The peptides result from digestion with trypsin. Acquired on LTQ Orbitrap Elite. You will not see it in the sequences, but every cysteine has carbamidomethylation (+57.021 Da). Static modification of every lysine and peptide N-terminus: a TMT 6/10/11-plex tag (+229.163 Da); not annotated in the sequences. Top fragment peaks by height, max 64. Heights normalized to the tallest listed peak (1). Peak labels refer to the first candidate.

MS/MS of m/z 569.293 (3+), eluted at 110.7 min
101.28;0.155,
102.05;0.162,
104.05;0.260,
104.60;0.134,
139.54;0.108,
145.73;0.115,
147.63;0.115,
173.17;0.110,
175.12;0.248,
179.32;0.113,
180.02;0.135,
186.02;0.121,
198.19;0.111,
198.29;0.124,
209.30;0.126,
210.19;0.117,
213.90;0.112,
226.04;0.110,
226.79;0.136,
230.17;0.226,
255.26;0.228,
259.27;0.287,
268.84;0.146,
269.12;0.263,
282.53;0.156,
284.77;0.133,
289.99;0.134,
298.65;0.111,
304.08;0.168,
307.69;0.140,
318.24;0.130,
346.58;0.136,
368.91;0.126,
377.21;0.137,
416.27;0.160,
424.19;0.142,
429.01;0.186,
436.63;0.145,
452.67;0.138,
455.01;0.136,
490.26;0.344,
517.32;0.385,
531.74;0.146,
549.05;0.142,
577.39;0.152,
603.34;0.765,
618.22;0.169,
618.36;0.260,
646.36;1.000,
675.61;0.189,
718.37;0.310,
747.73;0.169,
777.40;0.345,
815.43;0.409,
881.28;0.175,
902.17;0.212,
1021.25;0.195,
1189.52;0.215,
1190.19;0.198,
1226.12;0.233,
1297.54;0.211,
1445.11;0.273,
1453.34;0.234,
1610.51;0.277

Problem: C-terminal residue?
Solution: R, that is, arginine.

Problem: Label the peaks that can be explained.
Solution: 175.12 = y1, 490.26 = y4, 603.34 = y5, 718.37 = y6, 815.43 = y7, 416.27 = b2, 517.32 = b3, 646.36 = b4, 777.40 = b5, 618.36 = a4, 102.05 = immonium E, 104.05 = immonium M, 230.17 = intact tag

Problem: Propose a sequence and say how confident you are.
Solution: SVTEMNPDLSVER, 99%